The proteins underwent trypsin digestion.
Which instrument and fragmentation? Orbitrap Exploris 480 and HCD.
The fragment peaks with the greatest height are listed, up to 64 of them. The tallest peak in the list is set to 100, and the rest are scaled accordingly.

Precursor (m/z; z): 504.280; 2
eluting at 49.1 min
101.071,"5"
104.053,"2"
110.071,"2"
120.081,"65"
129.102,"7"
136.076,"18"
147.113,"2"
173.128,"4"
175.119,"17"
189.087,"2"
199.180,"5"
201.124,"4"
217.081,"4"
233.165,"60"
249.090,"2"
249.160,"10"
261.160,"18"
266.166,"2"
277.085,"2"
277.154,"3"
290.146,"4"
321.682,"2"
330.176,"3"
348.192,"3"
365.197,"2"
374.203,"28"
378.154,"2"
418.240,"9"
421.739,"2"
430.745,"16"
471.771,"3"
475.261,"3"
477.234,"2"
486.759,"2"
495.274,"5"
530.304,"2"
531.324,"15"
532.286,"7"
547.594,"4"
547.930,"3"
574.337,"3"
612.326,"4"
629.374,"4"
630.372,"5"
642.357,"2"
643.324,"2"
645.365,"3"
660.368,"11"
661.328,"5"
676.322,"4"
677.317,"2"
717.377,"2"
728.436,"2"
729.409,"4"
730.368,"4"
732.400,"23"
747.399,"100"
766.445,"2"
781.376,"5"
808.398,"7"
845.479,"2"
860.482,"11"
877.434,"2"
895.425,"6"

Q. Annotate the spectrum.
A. 175.119 y1; 290.146 y2; 418.240 y3; 531.324 y4; 266.166 y4++; 660.368 y5; 747.399 y6; 374.203 y6++; 860.482 y7; 430.745 y7++; 261.160 b2; 348.192 b3; 477.234 b4; 642.357 y5-H2O; 321.682 y5-H2O++; 730.368 y6-NH3; 365.197 y6-H2O++; 421.739 y7-H2O++; 233.165 a2; 495.274 precursor-H2O++; 173.128 int. LS-CO; 189.087 int. SE-CO; 201.124 int. LS; 217.081 int. SE; 120.081 Imm-F

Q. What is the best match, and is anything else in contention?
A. FLSEIKDR, probability 0.99

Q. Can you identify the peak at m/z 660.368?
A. At m/z 660.368 the ion is y5, which denotes the last 5 residues (EIKDR), charge 1+.